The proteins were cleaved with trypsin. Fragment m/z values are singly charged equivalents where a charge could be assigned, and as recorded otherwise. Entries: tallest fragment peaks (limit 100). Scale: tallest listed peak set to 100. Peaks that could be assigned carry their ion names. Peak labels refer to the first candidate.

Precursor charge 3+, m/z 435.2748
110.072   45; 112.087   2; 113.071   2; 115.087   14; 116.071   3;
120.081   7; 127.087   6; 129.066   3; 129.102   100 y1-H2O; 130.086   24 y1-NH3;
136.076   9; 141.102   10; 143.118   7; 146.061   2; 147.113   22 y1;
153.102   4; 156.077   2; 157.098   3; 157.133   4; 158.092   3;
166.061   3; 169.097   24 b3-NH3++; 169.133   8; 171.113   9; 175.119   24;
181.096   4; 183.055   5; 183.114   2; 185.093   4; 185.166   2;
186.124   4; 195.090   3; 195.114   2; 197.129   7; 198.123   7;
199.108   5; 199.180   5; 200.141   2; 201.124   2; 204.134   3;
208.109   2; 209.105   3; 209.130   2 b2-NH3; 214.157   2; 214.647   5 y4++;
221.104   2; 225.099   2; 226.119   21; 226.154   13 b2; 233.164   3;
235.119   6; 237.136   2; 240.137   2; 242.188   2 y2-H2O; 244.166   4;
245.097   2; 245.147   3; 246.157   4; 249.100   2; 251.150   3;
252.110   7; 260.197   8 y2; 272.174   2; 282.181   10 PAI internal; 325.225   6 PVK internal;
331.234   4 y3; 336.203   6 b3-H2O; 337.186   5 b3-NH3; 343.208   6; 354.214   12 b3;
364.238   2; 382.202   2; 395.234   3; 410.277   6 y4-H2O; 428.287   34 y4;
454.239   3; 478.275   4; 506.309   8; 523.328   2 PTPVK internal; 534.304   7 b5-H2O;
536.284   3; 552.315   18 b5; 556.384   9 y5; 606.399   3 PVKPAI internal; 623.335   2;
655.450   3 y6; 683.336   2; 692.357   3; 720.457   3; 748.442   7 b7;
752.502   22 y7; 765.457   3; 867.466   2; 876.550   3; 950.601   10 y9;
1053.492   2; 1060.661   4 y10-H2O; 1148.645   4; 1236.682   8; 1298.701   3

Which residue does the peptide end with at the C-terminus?
Lysine, i.e. K.

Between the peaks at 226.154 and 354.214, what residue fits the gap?
The observed gap, 128.060, agrees with the residue mass of glutamine (Q), 128.059.

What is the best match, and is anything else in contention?
KPQPTPVKPAIK
Confidence in the match: almost certain